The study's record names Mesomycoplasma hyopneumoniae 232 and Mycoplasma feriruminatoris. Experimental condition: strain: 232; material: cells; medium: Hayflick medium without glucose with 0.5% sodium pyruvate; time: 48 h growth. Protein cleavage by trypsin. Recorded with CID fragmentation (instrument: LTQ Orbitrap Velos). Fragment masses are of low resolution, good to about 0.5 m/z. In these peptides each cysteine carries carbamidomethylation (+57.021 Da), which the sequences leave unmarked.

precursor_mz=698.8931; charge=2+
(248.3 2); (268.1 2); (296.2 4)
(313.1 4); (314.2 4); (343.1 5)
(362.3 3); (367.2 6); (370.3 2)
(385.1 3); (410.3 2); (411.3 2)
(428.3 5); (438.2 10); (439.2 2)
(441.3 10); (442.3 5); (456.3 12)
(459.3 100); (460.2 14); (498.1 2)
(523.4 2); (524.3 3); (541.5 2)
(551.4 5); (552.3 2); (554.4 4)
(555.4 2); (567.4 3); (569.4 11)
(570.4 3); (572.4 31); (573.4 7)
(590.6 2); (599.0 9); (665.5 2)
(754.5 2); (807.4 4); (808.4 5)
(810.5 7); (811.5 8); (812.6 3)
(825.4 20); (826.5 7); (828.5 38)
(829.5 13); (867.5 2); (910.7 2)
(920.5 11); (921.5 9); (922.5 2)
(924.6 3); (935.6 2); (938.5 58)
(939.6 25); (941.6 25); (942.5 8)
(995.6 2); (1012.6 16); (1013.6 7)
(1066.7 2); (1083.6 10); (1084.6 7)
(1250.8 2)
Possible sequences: {"EAIAAIQQLPNTK": "99%"}
Formula: C61H105N17O20 | Theoretical neutral mass: 1395.7722 Da | Mass error: -0.4 ppm | Intensity explained: 88% | Bonds covered: 9 of 12 | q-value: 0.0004 | Protein: Pyruvate dehydrogenase (Lipoamide) e1-beta chain (pdhB, Q601D8) | Taxon: Mesomycoplasma hyopneumoniae | Neutral mass: 1395.772 Da | Termini: one end was not made by the enzyme | Stretches of unproven order: E1-A2, T12-K13
Assigned peaks: 248.3 is y2, 296.2 is b3-H2O, 314.2 is b3, 362.3 is y3, 367.2 is b4-H2O, 385.1 is b4, 428.3 is a5, 438.2 is b5-H2O, 439.2 is b5-H2O iso1, 441.3 is y4-H2O, 456.3 is b5, 459.3 is y4, 460.2 is y4 iso1, 551.4 is b6-H2O, 554.4 is y5-H2O, 569.4 is b6, 570.4 is b6 iso1, 572.4 is y5, 573.4 is y5 iso1, 599.0 is y11^2, 807.4 is b8-H2O, 808.4 is b8-NH3, 810.5 is y7-H2O, 811.5 is y7-NH3, 812.6 is y7-NH3 iso1, 825.4 is b8, 826.5 is b8 iso1, 828.5 is y7, 829.5 is y7 iso1, 920.5 is b9-H2O, 938.5 is b9, 939.6 is b9 iso1, 941.6 is y8, 942.5 is y8 iso1, 995.6 is y9-NH3, 1012.6 is y9, 1013.6 is y9 iso1, 1083.6 is y10, 1084.6 is y10 iso1